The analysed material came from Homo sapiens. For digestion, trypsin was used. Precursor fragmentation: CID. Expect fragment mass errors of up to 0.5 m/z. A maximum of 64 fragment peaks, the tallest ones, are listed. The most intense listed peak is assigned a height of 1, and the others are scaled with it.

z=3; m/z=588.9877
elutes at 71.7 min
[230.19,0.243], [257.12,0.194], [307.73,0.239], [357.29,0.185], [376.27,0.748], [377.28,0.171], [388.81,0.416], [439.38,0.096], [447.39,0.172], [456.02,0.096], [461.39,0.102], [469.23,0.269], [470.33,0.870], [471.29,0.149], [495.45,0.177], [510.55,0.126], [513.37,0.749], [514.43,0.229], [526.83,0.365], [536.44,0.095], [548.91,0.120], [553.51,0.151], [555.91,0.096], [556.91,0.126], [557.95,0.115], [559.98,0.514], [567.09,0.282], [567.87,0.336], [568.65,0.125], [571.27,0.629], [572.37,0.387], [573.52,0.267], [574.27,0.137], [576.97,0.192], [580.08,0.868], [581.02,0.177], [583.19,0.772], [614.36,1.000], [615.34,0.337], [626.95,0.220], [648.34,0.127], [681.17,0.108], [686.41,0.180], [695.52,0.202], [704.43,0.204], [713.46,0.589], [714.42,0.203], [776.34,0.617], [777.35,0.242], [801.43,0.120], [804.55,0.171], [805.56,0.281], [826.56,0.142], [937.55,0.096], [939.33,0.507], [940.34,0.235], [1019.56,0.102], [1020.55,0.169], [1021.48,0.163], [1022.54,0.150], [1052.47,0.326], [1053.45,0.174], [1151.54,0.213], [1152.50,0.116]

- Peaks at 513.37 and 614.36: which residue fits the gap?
  Measured gap 100.99 versus residue mass 101.05: a match to threonine (T).

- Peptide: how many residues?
  11 residues.

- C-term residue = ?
  Lysine (K).

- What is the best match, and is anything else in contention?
  (tmt)-GC(cam)SNQYLVTHK(tmt)
Conf.: firm
Lower-ranked matches: none found

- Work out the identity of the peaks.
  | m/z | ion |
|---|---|
| 257.12 | y2++ |
| 307.73 | y3++ |
| 357.29 | y4++ |
| 376.27 | y1 |
| 377.28 | y1 13C |
| 388.81 | b5++ |
| 461.39 | b6-H2O++ |
| 470.33 | b6++ |
| 495.45 | y6++ |
| 513.37 | y2 |
| 514.43 | y2 13C |
| 526.83 | b7++ |
| 583.19 | precursor-H2O+++ |
| 614.36 | y3 |
| 615.34 | y3 13C |
| 626.95 | b9++ |
| 648.34 | b4 |
| 686.41 | b10-H2O++ |
| 695.52 | b10++ or y4-H2O |
| 713.46 | y4 |
| 714.42 | y4 13C |
| 776.34 | b5 |
| 777.35 | b5 13C |
| 826.56 | y5 |
| 939.33 | b6 |
| 940.34 | b6 13C |
| 1052.47 | b7 |
| 1053.45 | b7 13C |
| 1151.54 | b8 |
| 1152.50 | b8 13C |

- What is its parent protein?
  Beta-1,3-galactosyltransferase 6 (B3GALT6, Q96L58), residues 270 to 280.